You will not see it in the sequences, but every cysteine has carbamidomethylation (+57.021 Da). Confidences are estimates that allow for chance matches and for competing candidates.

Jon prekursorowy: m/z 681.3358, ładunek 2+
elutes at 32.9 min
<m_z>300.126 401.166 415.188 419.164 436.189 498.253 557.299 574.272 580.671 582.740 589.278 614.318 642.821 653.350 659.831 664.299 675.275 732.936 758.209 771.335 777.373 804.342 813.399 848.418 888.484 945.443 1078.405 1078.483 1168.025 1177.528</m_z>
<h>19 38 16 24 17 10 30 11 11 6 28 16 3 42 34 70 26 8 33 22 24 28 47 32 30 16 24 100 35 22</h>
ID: AIVDDALDICEK [99%]
Formula: C57H96N14O22S
Matched intensity: 51%
Cleavages seen: 7 of 11
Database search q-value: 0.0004
From protein: Acetyl-coenzyme A synthetase (CHLRE_01g071662v5, A0A2K3E8I5)
Neutral mass: 1360.657 Da
Order not shown by the fragments: A1-I2, C10-K12
Ion assignments: y(3) = 436.189 | y(5) = 664.299 | y(6) = 777.373 | y(7) = 848.418 | y(9) = 1078.483 | y(10) = 1177.528 | y(10)²⁺ = 589.278 | b(8) = 813.399 | y(3)-NH3 = 419.164 | y(8)-H2O = 945.443 | internal VDDA = 401.166

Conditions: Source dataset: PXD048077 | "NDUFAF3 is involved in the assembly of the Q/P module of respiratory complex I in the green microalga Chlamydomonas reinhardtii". The sample analysed here came from Chlamydomonas reinhardtii. Sample conditions: material: purified mitochondria; extract: immunoprecipitation eluate. Cleaved with trypsin. MS/MS acquired on Q Exactive.